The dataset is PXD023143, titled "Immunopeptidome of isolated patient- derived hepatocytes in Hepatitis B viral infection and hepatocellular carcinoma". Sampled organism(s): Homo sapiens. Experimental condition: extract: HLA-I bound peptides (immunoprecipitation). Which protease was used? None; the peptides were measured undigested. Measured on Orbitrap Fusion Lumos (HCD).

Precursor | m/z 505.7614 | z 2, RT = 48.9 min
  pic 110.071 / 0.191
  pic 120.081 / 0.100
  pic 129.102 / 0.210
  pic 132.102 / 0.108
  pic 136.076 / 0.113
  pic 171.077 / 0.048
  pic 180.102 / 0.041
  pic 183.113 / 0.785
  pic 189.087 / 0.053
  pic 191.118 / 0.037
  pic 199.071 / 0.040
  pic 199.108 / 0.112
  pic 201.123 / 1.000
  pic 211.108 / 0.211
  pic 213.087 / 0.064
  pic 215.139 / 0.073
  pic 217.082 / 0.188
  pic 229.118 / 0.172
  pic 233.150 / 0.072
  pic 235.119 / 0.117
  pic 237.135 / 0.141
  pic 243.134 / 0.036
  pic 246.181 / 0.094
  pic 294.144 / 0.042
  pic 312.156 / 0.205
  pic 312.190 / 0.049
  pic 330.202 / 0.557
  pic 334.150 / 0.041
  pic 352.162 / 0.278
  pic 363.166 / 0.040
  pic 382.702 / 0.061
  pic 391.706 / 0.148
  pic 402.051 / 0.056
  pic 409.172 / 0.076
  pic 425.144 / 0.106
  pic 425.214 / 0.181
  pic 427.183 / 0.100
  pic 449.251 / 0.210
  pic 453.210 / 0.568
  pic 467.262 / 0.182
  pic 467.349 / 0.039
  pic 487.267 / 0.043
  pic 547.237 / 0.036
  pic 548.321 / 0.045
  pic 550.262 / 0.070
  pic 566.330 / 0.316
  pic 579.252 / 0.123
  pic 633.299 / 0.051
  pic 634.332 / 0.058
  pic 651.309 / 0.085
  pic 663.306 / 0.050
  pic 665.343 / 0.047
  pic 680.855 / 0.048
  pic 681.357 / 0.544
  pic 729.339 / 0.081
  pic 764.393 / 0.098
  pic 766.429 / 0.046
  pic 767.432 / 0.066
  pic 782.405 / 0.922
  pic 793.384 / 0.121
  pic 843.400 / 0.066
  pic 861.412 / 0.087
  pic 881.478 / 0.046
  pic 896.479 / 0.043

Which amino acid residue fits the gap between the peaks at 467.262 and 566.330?
The step is 99.068; valine (V) has residue mass 99.068 and matches it.

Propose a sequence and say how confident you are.
1. EVTDVHPTL - almost certain, 99%

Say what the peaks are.
132.102	y1+ +L
233.150	y2+ +T
330.202	y3+ +P
467.262	y4+ +H
566.330	y5+ +V
681.357	y6+ +D
782.405	y7+ +T
391.706	y7++
881.478	y8+ +V
229.118	b2+ +EV
215.139	y2-H2O+
312.190	y3-H2O+
449.251	y4-H2O+
548.321	y5-H2O+
764.393	y7-H2O+
382.702	y7-H2O++
211.108	b2-H2O+
312.156	b3-H2O+
427.183	b4-H2O+
663.306	b6-H2O+
861.412	b8-H2O+
201.123	a2+
189.087	internal TD-CO
199.071	internal TD-H2O
199.108	internal PT
217.082	internal TD
235.119	internal HP
237.135	internal VH
352.162	internal DVH
453.210	internal TDVH
110.071	imm(H)